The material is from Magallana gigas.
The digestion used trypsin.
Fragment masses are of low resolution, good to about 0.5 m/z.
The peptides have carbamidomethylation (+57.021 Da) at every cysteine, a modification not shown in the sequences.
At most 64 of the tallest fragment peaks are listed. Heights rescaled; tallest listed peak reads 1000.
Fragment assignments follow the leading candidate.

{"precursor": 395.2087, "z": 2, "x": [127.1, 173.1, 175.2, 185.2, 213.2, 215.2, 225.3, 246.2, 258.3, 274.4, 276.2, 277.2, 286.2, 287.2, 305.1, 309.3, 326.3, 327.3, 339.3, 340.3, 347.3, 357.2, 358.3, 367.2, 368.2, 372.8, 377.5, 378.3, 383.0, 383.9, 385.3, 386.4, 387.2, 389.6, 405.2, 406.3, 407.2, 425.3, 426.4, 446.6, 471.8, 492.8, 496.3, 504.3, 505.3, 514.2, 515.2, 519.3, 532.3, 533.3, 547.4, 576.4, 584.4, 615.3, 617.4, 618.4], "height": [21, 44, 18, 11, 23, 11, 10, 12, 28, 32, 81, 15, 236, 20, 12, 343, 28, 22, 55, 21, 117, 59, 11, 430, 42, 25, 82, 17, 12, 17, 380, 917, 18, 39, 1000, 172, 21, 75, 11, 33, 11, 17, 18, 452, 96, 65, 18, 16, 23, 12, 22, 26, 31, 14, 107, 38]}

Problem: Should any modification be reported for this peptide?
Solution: Nope.

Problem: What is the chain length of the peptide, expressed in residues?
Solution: 7 residues.

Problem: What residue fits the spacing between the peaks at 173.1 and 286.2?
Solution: For a gap of 113.1, the match is leucine or isoleucine (L/I), with residue mass 113.1.

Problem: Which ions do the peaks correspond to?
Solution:
m/z 276.2: y2 +TR
m/z 405.2: y3 +E
m/z 504.3: y4 +V
m/z 617.4: y5 +L
m/z 309.3: y5^2
m/z 173.1: b2 +GD
m/z 286.2: b3 +L
m/z 385.3: b4 +V
m/z 514.2: b5 +E
m/z 357.2: a4
m/z 386.4: precursor-18^2
m/z 406.3: y3 M+1
m/z 505.3: y4 M+1
m/z 515.2: b5 M+1
m/z 618.4: y5 M+1

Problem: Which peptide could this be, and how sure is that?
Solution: GDLVETR
Assignment confidence: secure
Alternatives: none

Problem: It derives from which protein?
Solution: 60S acidic ribosomal protein P0 (CGI_10010682, K1QWX2), residues 93 to 99.

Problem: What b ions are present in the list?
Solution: b2, b3, b4 and b5.